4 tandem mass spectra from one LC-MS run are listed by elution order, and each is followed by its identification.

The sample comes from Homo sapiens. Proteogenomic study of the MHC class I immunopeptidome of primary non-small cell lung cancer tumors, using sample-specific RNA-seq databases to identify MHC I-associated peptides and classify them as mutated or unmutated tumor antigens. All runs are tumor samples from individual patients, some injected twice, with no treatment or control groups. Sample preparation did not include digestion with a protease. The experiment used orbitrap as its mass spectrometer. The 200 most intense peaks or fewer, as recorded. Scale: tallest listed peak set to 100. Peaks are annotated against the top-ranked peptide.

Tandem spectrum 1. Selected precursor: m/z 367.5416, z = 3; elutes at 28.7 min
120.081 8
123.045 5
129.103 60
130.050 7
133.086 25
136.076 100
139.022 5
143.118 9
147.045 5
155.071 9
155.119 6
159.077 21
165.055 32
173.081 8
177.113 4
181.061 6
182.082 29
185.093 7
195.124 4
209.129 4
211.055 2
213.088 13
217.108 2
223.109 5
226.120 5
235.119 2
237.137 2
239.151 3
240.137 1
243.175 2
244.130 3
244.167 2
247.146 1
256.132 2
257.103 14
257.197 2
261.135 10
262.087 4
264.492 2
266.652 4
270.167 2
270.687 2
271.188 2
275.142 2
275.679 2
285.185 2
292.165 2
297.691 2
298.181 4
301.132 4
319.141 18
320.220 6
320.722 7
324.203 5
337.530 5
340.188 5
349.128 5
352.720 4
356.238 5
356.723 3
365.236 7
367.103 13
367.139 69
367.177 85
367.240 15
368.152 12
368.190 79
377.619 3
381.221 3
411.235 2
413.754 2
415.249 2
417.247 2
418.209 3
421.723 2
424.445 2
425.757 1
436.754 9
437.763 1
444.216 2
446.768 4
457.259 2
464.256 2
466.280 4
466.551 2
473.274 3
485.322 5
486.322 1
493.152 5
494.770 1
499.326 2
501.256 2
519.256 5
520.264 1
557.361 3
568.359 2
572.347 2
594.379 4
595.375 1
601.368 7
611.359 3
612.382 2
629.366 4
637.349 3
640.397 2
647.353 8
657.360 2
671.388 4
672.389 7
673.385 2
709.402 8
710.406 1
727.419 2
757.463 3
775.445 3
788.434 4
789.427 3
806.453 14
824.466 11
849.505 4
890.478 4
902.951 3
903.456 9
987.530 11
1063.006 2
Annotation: 182.082 y1 | 319.141 y2 | 418.209 y3 | 519.256 y4 | 647.353 y5 | 775.445 y6 | 890.478 y7 | 987.530 y8 | 301.132 y2-18 | 298.181 a3 | 466.280 KTVH internal | 473.274 DKKT internal | 136.076 imm. Y | 520.264 y4 isotope
First choice: LPDKKTVHY (prob. 0.99)
Mods: none
Formula: C51H81N13O14
Source protein: Serine/threonine-protein kinase PLK2 (PLK2, Q9NYY3)
Taxon: Homo sapiens

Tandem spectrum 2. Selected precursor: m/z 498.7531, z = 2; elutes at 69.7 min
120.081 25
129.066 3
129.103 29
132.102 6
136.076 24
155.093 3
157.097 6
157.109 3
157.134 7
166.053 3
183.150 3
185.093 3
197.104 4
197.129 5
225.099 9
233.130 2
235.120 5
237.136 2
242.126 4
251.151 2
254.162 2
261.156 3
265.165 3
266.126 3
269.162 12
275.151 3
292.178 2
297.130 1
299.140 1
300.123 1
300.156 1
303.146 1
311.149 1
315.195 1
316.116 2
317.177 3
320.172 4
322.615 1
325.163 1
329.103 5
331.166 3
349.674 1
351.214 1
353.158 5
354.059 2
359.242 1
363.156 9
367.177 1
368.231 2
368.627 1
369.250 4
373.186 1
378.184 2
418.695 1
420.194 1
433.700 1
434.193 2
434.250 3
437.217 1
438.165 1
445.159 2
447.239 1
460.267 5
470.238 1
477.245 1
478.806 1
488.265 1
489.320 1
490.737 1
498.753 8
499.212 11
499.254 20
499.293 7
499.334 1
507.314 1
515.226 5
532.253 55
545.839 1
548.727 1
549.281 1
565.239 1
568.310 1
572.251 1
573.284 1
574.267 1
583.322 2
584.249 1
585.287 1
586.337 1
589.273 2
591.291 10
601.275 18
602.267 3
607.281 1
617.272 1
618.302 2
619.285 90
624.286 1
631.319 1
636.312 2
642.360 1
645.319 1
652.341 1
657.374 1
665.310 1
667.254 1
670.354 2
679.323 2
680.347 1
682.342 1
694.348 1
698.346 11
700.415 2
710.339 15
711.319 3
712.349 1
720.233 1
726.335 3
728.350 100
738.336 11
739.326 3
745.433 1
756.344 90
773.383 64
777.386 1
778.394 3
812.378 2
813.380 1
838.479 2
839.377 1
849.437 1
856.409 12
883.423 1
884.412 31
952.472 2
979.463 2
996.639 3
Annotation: 132.102 y1 | 269.162 y2 | 368.231 y3 | 568.310 y5 | 812.378 y7 | 883.423 y8 | 300.156 b3 | 728.350 b7 | 251.151 y2-18 | 710.339 b7-18 | 157.134 a2 | 498.753 precursor^2 | 813.380 y7 isotope
First choice: LADEAEVHL (prob. 0.99)
Mods: none
Formula: C43H69N11O16
Source protein: Growth arrest-specific protein 7 (GAS7, O60861)
Taxon: Homo sapiens

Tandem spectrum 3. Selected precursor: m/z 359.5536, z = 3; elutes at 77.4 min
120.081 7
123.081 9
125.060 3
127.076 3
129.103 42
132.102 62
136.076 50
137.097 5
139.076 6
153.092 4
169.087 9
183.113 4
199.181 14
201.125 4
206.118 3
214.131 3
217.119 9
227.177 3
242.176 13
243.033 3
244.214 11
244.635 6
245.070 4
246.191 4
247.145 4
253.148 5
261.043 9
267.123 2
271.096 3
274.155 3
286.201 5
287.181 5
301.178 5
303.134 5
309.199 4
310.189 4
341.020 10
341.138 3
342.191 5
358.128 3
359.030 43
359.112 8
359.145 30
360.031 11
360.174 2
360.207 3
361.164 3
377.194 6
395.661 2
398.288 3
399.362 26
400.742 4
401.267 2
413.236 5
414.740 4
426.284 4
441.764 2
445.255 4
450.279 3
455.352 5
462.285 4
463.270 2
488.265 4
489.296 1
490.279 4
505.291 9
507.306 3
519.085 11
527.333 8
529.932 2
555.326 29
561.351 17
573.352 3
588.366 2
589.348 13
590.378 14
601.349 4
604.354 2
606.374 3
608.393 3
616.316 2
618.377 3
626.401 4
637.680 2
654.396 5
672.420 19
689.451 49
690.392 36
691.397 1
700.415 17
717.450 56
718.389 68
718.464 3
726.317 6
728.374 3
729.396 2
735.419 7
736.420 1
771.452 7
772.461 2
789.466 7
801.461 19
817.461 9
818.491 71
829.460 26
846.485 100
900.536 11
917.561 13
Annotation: 132.102 y1 | 505.291 b4 | 253.148 b4^2 | 618.377 b5 | 717.450 b6 | 846.485 b7 | 274.155 b2-18 | 488.265 b4-17 | 244.635 b4-17^2 | 601.349 b5-17 | 301.178 b5-17^2 | 700.415 b6-17 | 829.460 b7-17 | 414.740 b7-18^2 | 590.378 a5 | 689.451 a6 | 818.491 a7 | 377.194 YGR internal | 426.284 GRIV internal | 490.279 YGRI internal | 136.076 imm. Y
First choice: KYGRIVEVL (prob. 0.99)
Mods: none
Formula: C50H85N13O13

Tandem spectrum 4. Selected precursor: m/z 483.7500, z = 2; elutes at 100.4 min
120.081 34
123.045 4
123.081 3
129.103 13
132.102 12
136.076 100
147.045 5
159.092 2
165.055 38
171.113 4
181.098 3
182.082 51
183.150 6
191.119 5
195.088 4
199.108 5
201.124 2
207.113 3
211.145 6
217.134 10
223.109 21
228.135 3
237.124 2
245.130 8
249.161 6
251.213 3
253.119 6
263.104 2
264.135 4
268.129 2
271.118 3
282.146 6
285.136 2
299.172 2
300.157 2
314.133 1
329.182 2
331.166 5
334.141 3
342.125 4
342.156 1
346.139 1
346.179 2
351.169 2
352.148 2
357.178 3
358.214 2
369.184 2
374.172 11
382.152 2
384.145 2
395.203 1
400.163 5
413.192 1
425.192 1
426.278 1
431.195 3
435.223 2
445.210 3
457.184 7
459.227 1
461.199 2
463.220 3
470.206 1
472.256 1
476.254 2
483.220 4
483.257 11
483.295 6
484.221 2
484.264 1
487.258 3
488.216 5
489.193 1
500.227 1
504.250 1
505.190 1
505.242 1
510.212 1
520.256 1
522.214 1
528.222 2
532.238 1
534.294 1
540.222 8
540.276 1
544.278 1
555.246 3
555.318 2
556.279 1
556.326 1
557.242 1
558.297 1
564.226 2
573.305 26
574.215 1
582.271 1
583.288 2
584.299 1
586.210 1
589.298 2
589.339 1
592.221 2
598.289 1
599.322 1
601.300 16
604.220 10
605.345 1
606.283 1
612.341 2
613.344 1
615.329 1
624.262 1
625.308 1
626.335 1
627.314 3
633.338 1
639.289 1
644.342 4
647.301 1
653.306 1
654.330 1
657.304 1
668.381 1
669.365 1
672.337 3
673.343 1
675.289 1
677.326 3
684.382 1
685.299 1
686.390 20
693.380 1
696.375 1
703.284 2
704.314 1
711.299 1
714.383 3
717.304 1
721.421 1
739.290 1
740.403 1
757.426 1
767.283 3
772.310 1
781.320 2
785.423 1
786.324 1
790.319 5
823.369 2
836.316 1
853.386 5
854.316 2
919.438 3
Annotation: 182.082 y1 | 253.119 y2 | 211.145 b2 | 358.214 b3 | 487.258 b4 | 544.278 b5 | 601.300 b6 | 714.383 b7 | 785.423 b8 | 583.288 b6-18 | 696.375 b7-18 | 183.150 a2 | 573.305 a6 | 686.390 a7 | 757.426 a8 | 228.135 GGL internal | 299.172 GGLA internal | 334.141 FEG internal | 357.178 EGGL internal | 374.172 PFE internal | 431.195 PFEG internal | 488.216 PFEGG internal | 120.081 imm. F | 136.076 imm. Y
First choice: LPFEGGLAY (prob. 0.99)
Mods: none
Formula: C47H67N9O13
Source protein: Stabilin-1 (STAB1, Q9NY15)
Taxon: Homo sapiens